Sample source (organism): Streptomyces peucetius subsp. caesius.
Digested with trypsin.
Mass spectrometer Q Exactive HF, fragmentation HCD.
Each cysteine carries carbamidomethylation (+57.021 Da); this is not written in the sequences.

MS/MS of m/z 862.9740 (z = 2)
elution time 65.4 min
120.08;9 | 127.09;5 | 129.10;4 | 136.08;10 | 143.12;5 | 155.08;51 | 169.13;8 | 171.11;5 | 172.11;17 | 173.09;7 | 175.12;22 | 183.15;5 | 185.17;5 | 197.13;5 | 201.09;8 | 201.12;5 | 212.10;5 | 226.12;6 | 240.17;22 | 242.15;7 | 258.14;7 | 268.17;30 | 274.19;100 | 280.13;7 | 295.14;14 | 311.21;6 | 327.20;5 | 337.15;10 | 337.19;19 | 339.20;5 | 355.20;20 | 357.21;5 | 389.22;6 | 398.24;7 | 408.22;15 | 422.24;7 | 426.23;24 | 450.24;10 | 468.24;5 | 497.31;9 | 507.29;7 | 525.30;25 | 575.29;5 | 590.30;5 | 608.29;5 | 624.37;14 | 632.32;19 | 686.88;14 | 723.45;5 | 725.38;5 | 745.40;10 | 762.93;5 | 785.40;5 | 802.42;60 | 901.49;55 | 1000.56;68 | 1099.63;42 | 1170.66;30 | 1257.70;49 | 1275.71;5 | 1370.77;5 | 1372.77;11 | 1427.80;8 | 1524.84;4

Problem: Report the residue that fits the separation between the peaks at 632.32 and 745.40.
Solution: Observed difference: 113.08. Matching residue: leucine or isoleucine (L/I). Residue mass: 113.08.

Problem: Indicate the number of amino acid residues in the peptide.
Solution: Peptide length = 17 residues.

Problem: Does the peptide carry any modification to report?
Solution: Modifications to report: none.

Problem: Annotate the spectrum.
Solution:
ion	m/z
PG-CO internal	127.09
GL-CO internal	143.12
PG internal	155.08
GL internal	171.11
a2+	173.09
y1+	175.12
b2+	201.09
LS internal	201.12
APG internal	226.12
GLS internal	258.14
PGL internal	268.17
y2+	274.19
b3-H2O+	280.13
VGLG internal	327.20
b4-H2O+	337.15
APGL internal	339.20
PGLS internal	355.20
SAVV internal	357.21
y3+	389.22
PGLSA internal	426.23
b5-H2O+	450.24
b5+	468.24
PGLSAV internal	525.30
y4+	575.29
y5+	632.32
b8+	725.38
y6+	745.40
y15++	762.93
y7-NH3+	785.40
y7+	802.42
y8+	901.49
y9+	1000.56
y10+	1099.63
y11+	1170.66
y12+	1257.70
y14+	1427.80
y15+	1524.84

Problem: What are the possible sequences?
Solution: EAPGLSAVVVGLGWDVR
Certainty: very high, 99%

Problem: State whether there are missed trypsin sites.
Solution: No missed cleavages.